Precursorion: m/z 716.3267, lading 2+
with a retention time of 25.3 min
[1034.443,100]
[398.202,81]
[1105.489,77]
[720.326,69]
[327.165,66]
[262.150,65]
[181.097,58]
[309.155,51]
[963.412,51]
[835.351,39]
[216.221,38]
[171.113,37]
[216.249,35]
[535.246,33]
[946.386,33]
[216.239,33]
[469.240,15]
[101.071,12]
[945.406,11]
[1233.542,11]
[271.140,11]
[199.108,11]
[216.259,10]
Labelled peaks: 101.071 immonium Q | 171.113 a2 | 181.097 b2-H2O | 199.108 b2 | 262.150 y2 | 271.140 int(QAA) | 309.155 b3-H2O | 327.165 b3 | 398.202 b4 | 469.240 b5 | 535.246 y5 | 720.326 y7 | 835.351 y8 | 945.406 y9-H2O | 946.386 y9-NH3 | 963.412 y9 | 1034.443 y10 | 1105.489 y11 | 1233.542 y12
Peptide call: (+26.02)-ATQAAQDGQSADSR
Certainty: good
Modifications: an acetaldehyde adduct on the N-terminus | Calculated monoisotopic mass: 1430.6386 Da | Mass error: +0.2 ppm | Intensity explained: 88% | Cleavages seen: 8 of 13 | Observed mass: 1430.639 Da

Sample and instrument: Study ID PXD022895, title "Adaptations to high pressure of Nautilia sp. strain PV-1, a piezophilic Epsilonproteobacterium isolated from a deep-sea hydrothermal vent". This sample is of Nautilia sp. PV-1 origin. Recorded for this sample: strain: PV-1; material: cells; genome: NZ_CP026530. The proteins had been digested by trypsin. The measurements were made on Q Exactive HF.